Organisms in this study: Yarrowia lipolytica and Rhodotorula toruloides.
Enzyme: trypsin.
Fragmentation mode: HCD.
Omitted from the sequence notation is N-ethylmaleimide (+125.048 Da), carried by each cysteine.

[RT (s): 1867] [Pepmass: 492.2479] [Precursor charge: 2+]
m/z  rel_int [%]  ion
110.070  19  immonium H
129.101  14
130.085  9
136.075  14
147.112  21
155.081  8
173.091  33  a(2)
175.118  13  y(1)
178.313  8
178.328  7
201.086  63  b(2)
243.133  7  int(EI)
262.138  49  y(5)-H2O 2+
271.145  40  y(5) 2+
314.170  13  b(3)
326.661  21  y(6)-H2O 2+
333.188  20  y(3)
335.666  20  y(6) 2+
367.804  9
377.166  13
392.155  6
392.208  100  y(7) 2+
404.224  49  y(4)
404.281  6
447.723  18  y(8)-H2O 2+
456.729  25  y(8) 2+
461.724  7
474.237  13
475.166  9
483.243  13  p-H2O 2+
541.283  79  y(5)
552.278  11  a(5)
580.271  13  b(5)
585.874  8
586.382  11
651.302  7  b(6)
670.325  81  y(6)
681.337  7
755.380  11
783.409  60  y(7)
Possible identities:
1) AEIEHASAR - 99%
Mods: none; Theoretical neutral mass: 982.4832 Da; Precursor neutral mass: 982.481 Da; Termini: one end was not made by the enzyme; Residues whose order the peaks leave open: S7-A8